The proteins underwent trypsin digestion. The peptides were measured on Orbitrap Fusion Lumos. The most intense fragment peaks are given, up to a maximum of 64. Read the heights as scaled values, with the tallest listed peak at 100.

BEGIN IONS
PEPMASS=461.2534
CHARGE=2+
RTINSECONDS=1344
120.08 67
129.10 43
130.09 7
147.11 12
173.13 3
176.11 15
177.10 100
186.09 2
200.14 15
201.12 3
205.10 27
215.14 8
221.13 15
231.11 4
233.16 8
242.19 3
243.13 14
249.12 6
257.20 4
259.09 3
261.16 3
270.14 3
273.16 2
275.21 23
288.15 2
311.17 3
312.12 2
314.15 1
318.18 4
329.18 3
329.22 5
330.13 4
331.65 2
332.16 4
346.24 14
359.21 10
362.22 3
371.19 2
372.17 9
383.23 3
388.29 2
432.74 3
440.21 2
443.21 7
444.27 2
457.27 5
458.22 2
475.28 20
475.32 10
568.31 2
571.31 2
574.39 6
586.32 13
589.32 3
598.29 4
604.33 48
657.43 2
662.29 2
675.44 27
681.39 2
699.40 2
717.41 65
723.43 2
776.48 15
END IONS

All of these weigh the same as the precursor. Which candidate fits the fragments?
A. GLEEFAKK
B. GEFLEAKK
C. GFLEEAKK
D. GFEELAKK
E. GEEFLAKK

It is C, GFLEEAKK. Matching b and y ions: 4 for A, 5 for B, 10 for C, 7 for D and 4 for E.

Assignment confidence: near certain, 99%
Annotated peaks: y1 147.11, y2 275.21, y3 346.24, y4 475.28, y5 604.33, y6 717.41, y6²⁺ 359.21, y7²⁺ 432.74, b2 205.10, b3 318.18, y1-H2O 129.10, y1-NH3 130.09, y2-H2O 257.20, y3-NH3 329.22, y4-H2O 457.27, y5-H2O 586.32, y6-H2O 699.40, a2 177.10, int AK 200.14, int LE-CO 215.14, int FL-CO 233.16, int LE 243.13, int EE 259.09, int FL 261.16, int EAK-H2O 311.17, int EEA-H2O 312.12, int EAK 329.18, int EEA 330.13, int LEE 372.17, int LEEA 443.21, int EEAK 458.22, imm(F) 120.08